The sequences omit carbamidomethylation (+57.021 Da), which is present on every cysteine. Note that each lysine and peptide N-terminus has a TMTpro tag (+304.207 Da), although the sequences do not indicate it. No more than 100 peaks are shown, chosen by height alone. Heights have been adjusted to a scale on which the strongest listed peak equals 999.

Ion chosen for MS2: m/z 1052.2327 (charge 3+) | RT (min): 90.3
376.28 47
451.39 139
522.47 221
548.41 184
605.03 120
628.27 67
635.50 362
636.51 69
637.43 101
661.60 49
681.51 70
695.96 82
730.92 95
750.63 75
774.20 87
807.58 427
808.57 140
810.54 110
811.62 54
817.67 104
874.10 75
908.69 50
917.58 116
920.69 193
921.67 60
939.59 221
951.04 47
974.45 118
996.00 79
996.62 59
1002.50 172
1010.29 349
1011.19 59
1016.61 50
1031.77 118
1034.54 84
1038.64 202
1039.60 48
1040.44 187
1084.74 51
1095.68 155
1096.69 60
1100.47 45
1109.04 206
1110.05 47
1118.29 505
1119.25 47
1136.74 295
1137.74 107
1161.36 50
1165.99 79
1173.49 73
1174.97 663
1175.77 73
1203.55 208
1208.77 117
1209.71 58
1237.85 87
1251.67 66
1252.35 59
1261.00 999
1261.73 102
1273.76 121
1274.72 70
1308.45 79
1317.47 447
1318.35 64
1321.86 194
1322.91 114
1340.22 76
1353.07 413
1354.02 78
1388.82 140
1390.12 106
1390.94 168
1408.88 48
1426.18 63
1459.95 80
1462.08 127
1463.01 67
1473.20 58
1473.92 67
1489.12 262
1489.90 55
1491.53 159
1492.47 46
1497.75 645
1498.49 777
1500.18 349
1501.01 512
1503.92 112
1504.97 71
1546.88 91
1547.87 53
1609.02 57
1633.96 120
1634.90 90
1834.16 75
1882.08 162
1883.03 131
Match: ATGFEEVGLLSLSSADHSEIGDIAK, 99%
Formula: C126[13C]14H226N30[15N]4O47; Theoretical neutral mass: 3153.6691 Da; Share of listed intensity explained: 67%; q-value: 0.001; Protein match: TIGR03960 family B12-binding radical SAM protein (DEJ46_26490, A0A5P2AX46); Species: Streptomyces venezuelae; Neutral mass: 3153.676 Da; Residues whose order the peaks leave open: T2-F4, S18-E19
Annotation: y(1) (451.39), y(2) (522.47), y(3) (635.50), y(4) (750.63), y(5) (807.58), y(6) (920.69), y(8) (1136.74), y(9) (1273.76), y(9)^2 (637.43), y(10) (1388.82), y(11) (1459.95), y(12) (1546.88), y(12)^2 (774.20), y(13) (1633.96), y(13)^2 (817.67), y(14)^2 (874.10), y(15) (1834.16), y(15)^2 (917.58), y(16)^2 (974.45), y(20)^2 (1173.49), y(21)^2 (1237.85), y(24)^2 (1390.12), b(1) (376.28), b(4) (681.51), b(5) (810.54), b(6) (939.59), b(7) (1038.64), b(8) (1095.68), b(8)^2 (548.41), b(9) (1208.77), b(9)^2 (605.03), b(10) (1321.86), b(11) (1408.88), b(13) (1609.02), b(16) (1882.08), b(17)^2 (1010.29), b(19)^2 (1118.29), b(20)^2 (1174.97), b(21)^2 (1203.55), b(22)^2 (1261.00), b(23)^2 (1317.47), b(24)^2 (1353.07), y(7)-H2O (1031.77), y(15)-H2O^2 (908.69), b(12)-H2O (1503.92), b(22)-H2O^2 (1251.67), b(23)-H2O^2 (1308.45), y(19)^2 or b(19)-H2O^2 (1109.04), y(3) M+1 (636.51), y(5) M+1 (808.57), b(5) M+1 (811.62), y(6) M+1 (921.67), b(7) M+1 (1039.60), b(8) M+1 (1096.69), y(8) M+1 (1137.74), b(9) M+1 (1209.71), y(9) M+1 (1274.72), b(10) M+1 (1322.91), b(12)-H2O M+1 (1504.97), y(12) M+1 (1547.87), y(13) M+1 (1634.90), b(16) M+1 (1883.03)

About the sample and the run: Sample species: Streptomyces venezuelae. The sample: strain: NRRL B-65442; material: mycelium from agar colonies; time: 5 days; mixed channels: wild type and mtrA deletion, each on MYM agar and R2YE agar; genome: NZ_CP018074.1. Peptides were generated by digestion with trypsin. Which instrument and fragmentation? Orbitrap Eclipse and CID. Low-resolution MS/MS; allow 0.5 m/z on fragment masses.